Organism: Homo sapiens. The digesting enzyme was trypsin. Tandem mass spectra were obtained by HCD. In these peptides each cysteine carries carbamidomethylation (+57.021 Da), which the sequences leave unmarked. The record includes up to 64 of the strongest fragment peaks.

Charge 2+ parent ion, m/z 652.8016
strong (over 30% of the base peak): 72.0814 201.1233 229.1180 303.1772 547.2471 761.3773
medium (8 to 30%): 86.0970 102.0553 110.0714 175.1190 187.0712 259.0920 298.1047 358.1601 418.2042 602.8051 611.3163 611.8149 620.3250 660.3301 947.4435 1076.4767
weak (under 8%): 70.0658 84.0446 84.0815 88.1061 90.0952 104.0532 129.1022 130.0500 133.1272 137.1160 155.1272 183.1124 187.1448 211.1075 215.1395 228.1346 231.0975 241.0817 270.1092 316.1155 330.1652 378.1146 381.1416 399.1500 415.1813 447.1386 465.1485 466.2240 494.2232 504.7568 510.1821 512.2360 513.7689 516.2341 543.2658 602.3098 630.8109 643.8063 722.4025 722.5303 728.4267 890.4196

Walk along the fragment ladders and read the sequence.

The precursor ion (m/z 652.8016, charge 2+) has a neutral mass of 1303.589 Da.

y-ion ladder, read starting at the C-terminus, from H2O plus a proton (19.018):
y1 175.1190: +156.1012 = R
y 303.1772: +128.0582 = tentatively Q, or A + G, order unknown
y 418.2042: +115.0270 = D
y 547.2471: +129.0429 = E
y 660.3301: +113.0830 = L/I
y 761.3773: +101.0472 = T
y 890.4196: +129.0423 = E
y 947.4435: +57.0239 = G
y 1076.4767: +129.0332 = E
End of the y ladder to MH+: 228.12 = tentatively D + L/I, or E + V, order unknown

b series, reading in from the N-terminus, initial value a proton (1.007):
b2 229.1180: +228.1107 = tentatively D + L/I, or E + V, or M + P, order unknown
b3 358.1601: +129.0421 = E
b4 415.1813: +57.0212 = G

What the steps support is <228.1107>EGETLED<128.0582>R; they leave the rest open. L stands for leucine or isoleucine, which have the same mass.

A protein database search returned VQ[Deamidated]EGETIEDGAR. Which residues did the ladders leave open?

Gap 228.1107 -> VQ[Deamidated] (228.111)
Gap 128.0582 -> GA (128.059)
Calculated mass 1303.589 Da; observed 1303.589 Da.

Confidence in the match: 99%
Matched peaks: 72.0814: imm. V, 84.0446: imm. E-H2O, 86.0970: imm. L/I, 102.0553: imm. E, 175.1190: y1+, 187.0712: internal-EG, 187.1448: internal-TI-CO, 201.1233: a2+, 211.1075: b2-H2O+, 215.1395: internal-TI, 229.1180: b2+, 231.0975: internal-ET, 241.0817: internal-Q[Deamidated]E-H2O, 259.0920: internal-Q[Deamidated]E, 298.1047: internal-Q[Deamidated]EG-H2O, 303.1772: y3+, 316.1155: internal-Q[Deamidated]EG, 330.1652: a3+, 358.1601: b3+, 415.1813: b4+, 418.2042: y4+, 547.2471: y5+, 660.3301: y6+, 761.3773: y7+, 890.4196: y8+, 947.4435: y9+, 1076.4767: y10+